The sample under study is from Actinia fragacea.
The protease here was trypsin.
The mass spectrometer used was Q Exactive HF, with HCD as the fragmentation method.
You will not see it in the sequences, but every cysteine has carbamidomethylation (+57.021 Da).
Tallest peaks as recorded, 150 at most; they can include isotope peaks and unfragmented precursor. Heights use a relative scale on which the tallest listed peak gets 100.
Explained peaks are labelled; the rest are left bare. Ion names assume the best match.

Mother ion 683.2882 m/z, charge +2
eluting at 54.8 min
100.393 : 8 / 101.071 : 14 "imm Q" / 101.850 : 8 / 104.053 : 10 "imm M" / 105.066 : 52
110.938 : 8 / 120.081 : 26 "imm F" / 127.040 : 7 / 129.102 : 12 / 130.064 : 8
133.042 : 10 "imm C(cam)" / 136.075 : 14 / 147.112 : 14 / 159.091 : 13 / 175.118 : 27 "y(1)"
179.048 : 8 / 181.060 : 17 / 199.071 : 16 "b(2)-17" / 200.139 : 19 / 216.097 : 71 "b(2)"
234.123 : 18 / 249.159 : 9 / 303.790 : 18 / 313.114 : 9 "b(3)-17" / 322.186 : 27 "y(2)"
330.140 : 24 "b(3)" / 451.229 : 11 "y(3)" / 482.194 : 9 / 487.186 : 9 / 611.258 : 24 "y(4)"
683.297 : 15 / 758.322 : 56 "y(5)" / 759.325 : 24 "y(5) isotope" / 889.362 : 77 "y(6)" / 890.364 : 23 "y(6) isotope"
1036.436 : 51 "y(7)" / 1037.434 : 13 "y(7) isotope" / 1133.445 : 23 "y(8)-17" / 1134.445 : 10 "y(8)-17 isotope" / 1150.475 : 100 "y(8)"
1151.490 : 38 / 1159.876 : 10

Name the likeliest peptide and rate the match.
SQNFMFCEFR, 0.99

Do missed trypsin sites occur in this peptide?
No missed sites.

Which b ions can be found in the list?
b2 and b3.

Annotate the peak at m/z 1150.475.
What appears at m/z 1150.475 is y(8), namely the last 8 residues (NFMFCEFR), charge 1+.